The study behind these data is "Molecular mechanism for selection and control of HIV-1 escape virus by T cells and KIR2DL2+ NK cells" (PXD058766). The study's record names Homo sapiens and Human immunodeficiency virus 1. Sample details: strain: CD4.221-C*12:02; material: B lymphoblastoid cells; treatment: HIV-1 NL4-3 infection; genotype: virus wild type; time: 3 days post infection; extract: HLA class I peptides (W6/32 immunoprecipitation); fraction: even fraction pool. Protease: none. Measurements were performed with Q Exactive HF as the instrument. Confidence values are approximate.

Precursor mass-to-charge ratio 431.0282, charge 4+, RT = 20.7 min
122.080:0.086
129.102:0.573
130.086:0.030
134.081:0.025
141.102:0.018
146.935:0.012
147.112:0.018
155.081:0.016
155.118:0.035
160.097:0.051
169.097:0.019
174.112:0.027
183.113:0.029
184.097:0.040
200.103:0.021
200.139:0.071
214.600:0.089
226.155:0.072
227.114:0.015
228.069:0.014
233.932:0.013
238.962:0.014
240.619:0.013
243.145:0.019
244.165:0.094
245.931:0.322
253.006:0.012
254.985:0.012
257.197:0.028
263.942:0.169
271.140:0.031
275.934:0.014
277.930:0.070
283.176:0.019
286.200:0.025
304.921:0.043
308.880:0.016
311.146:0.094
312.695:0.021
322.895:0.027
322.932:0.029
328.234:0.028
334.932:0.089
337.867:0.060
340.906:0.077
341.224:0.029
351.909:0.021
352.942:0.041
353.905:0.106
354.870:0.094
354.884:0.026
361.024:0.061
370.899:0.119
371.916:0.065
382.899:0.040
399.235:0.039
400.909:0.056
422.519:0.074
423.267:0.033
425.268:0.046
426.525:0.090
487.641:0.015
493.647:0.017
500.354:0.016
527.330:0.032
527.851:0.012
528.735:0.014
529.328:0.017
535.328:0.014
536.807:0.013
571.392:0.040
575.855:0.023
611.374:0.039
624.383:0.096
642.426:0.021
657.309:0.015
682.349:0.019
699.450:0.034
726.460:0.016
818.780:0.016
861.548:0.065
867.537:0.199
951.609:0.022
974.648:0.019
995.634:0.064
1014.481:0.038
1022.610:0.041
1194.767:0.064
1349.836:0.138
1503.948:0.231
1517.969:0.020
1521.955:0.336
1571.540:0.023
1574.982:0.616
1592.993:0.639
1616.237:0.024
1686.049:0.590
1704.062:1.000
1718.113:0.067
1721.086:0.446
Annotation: {"y1 +K": 147.112, "y2 +P": 244.165, "y4 +KK": 500.354, "y5 +A": 571.392, "y5++": 286.200, "y6 +A": 642.426, "y7 +G": 699.450, "y9 +PA": 867.537, "y10 +K": 995.634, "y12 +AK": 1194.767, "y16": 1521.955, "y17 +A": 1592.993, "b2 +KA": 200.139, "b5 +GAA": 399.235, "b6 +K": 527.330, "b8 +AK": 726.460, "b10 +KP": 951.609, "b13++ +AGA": 575.855, "b14++ +A": 611.374, "b15 +K": 1349.836, "b17 +KP": 1574.982, "y1-H2O": 129.102, "y1-NH3": 130.086, "y2-H2O": 226.155, "b2-NH3": 183.113, "precursor-H2O++++": 426.525, "precursor": 1721.086, "int. AGA": 200.103, "int. AGAA": 271.140, "int. KAK": 328.234}
Proposed sequence: KAGAAKAKKPAGAAKKPK, confident, 99%
Modifications: none
Share of listed intensity explained: 45%
Backbone bonds with an ion: 14 of 17
Protein: Histone H1.4 (H1-4, P10412)
Taxon: Homo sapiens